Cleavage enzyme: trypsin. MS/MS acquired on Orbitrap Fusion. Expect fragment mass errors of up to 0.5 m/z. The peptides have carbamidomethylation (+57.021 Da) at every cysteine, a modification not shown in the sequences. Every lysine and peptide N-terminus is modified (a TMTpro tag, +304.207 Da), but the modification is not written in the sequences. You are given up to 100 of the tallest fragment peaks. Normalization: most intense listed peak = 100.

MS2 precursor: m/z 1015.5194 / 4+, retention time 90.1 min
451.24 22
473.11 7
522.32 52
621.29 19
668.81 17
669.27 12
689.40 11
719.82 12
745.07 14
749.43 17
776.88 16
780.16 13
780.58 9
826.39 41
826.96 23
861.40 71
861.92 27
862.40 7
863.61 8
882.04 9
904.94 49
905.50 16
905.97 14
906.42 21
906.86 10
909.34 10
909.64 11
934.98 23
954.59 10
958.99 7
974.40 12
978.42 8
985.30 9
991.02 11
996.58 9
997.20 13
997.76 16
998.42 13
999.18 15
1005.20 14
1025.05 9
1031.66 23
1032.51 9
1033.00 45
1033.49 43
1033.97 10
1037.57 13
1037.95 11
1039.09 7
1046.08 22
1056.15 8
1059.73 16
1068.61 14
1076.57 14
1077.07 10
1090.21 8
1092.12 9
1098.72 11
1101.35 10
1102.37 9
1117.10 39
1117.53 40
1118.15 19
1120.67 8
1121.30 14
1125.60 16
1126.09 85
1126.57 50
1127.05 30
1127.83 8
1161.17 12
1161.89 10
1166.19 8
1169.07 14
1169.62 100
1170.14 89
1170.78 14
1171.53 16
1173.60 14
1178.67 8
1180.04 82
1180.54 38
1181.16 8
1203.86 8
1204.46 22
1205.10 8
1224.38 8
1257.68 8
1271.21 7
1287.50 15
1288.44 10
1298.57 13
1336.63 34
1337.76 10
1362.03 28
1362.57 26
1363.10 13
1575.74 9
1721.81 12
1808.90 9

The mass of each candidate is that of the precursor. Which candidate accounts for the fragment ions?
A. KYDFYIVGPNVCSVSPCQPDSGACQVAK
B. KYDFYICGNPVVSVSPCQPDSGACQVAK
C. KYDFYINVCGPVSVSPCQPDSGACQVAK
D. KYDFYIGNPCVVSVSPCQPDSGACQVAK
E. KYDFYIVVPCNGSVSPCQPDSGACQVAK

Pick C, KYDFYINVCGPVSVSPCQPDSGACQVAK. Matches among the b and y ions: 23 for A, 22 for B, 27 for C, 22 for D and 22 for E.

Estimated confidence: 99%
Annotation: y1 at 451.24, y2 at 522.32, y3 at 621.29, y4 at 749.43, y5 at 909.64, y7 at 1037.57, y10 at 1336.63, y10^2 at 668.81, y13 at 1721.81, y13^2 at 861.40, y14 at 1808.90, y14^2 at 904.94, y15^2 at 954.59, y20^2 at 1204.46, b6^2 at 719.82, b7^2 at 776.88, b8^2 at 826.39, b9^2 at 906.42, b10^2 at 934.98, b12^2 at 1033.00, b13^2 at 1076.57, b14^2 at 1126.09, b15^2 at 1169.62, b17^2 at 1298.57, b18^2 at 1362.03, b23^2 at 1575.74, b14-H2O^2 at 1117.10, y16^2 or b3-NH3 at 998.42, y10+i at 1337.76